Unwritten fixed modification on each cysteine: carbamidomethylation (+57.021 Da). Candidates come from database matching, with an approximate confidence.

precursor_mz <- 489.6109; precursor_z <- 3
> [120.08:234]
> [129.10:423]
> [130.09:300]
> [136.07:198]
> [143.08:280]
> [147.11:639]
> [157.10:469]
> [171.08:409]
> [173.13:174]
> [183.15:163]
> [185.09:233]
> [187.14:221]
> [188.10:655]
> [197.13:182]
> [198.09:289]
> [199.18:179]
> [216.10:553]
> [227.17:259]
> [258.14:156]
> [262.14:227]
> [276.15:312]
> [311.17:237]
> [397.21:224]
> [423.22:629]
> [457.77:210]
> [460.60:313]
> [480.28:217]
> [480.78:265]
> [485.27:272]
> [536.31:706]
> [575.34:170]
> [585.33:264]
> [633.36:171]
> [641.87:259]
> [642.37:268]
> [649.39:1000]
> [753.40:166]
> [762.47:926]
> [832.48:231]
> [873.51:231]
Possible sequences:
  SPLSLHSAVSLIDK	almost certain
Formula: C65H111N17O21; Calculated monoisotopic mass: 1465.8140 Da; Error: -2.2 ppm; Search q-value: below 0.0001; Protein match: Serine/threonine-protein phosphatase 4 regulatory subunit 1 (ppfr-1, G5ECH5); Protein positions: 574-587; Protein's organism: Caenorhabditis elegans; Stretches of unproven order: S4-L5, S7-A8, S10-I12
Labelled peaks:
> [120.08:234] <?>
> [129.10:423] <y1-H2O+>
> [130.09:300] <y1-NH3+>
> [136.07:198] <?>
> [143.08:280] <?>
> [147.11:639] <y1+>
> [157.10:469] <a2+>
> [171.08:409] <?>
> [173.13:174] <?>
> [183.15:163] <?>
> [185.09:233] <b2+>
> [187.14:221] <?>
> [188.10:655] <?>
> [197.13:182] <?>
> [198.09:289] <?>
> [199.18:179] <?>
> [216.10:553] <?>
> [227.17:259] <?>
> [258.14:156] <int. SAV>
> [262.14:227] <y2+>
> [276.15:312] <?>
> [311.17:237] <?>
> [397.21:224] <b8++>
> [423.22:629] <?>
> [457.77:210] <?>
> [460.60:313] <y13+++>
> [480.28:217] <b5-H2O+>
> [480.78:265] <?>
> [485.27:272] <y9++>
> [536.31:706] <?>
> [575.34:170] <y5+>
> [585.33:264] <y11++>
> [633.36:171] <y12-NH3++>
> [641.87:259] <y12++>
> [642.37:268] <y12++ iso1>
> [649.39:1000] <?>
> [753.40:166] <?>
> [762.47:926] <?>
> [832.48:231] <y8+>
> [873.51:231] <?>

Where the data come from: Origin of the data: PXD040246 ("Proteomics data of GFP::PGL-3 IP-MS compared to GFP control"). The sample material stems from Caenorhabditis elegans. Recorded for this sample: material: embryos; treatment: heat stress (26 °C); extract: GFP-Trap immunoprecipitation. Proteolysis: trypsin. Acquired on Orbitrap Exploris 480 with HCD.